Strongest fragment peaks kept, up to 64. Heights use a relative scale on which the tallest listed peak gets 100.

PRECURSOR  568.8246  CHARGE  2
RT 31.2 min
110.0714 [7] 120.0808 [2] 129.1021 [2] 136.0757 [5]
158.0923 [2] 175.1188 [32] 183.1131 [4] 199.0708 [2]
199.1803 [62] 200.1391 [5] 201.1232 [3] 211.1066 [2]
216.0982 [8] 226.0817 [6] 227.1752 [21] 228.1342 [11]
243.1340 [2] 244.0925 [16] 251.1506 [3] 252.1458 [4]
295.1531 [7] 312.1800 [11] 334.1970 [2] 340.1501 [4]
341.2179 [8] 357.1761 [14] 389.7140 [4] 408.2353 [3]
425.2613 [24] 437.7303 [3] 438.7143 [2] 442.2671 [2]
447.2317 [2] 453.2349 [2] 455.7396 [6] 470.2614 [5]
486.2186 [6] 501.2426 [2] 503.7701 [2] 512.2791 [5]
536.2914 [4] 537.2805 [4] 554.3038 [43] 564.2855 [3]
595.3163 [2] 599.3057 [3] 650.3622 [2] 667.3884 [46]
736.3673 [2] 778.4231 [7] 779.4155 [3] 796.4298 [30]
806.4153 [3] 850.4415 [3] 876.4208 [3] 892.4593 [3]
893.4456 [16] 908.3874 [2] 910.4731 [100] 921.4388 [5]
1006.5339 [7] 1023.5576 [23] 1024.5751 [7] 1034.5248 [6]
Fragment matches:
- 175.12: y1
- 312.18: y2
- 425.26: y3
- 554.30: y4
- 667.39: y5
- 334.20: y5++
- 796.43: y6
- 910.47: y7
- 455.74: y7++
- 1023.56: y8
- 512.28: y8++
- 227.18: b2
- 341.22: b3
- 470.26: b4
- 158.09: y1-NH3
- 295.15: y2-NH3
- 408.24: y3-NH3
- 536.29: y4-H2O
- 537.28: y4-NH3
- 650.36: y5-NH3
- 778.42: y6-H2O
- 389.71: y6-H2O++
- 892.46: y7-H2O
- 893.45: y7-NH3
- 447.23: y7-NH3++
- 1006.53: y8-NH3
- 503.77: y8-NH3++
- 453.23: b4-NH3
- 199.18: a2
- 442.27: a4
- 200.14: int LN-CO
- 216.10: int NE-CO
- 226.08: int NE-H2O
- 228.13: int LN
- 243.13: int EI
- 244.09: int NE
- 251.15: int LH
- 357.18: int LNE
- 486.22: int NEIE
- 110.07: immonium H
ID: ILNEIELHR (0.99)
Mods: none; Calculated monoisotopic mass: 1135.6350 Da; Precursor neutral mass: 1135.635 Da

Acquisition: Experimental condition: run type: standard. Precursor fragmentation: HCD. Sample: chemically synthesised peptides.